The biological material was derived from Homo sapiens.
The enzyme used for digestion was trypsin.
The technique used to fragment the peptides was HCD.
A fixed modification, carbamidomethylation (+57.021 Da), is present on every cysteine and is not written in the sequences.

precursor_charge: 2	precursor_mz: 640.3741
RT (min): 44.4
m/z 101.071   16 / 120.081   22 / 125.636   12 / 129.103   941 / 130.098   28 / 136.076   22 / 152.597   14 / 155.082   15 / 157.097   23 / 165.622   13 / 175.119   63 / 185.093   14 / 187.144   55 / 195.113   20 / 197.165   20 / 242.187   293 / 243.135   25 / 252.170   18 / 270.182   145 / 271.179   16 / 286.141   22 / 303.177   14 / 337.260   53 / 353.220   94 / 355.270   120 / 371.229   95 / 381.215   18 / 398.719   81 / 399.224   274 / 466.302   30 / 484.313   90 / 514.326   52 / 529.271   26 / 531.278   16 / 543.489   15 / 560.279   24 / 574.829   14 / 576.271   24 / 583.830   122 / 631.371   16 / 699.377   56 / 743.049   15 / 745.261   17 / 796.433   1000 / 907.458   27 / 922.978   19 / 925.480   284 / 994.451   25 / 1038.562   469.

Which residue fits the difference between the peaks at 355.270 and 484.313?
The residue mass of glutamate (E) is 129.043, which matches the gap of 129.043.

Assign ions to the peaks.
175.119  y1 +R
303.177  y2 +Q
529.271  y4 +EP
699.377  y6 +GI
796.433  y7 +P
398.719  y7^2+
925.480  y8 +E
1038.562  y9 +I
583.830  y10^2+ +K
242.187  b2 +IK
355.270  b3 +I
484.313  b4 +E
907.458  y8-18
574.829  y10-18^2+
337.260  b3-18
466.302  b4-18
631.371  precursor-18^2+
155.082  int PG
243.135  int IE
353.220  int KIE-18
371.229  int KIE
101.071  imm(Q)

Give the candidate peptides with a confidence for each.
#1 IKIEPGIEPQR | 0.99

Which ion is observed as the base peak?
The peak at m/z 796.433 is the ion y7, which here means the last 7 residues (PGIEPQR), charge 1+.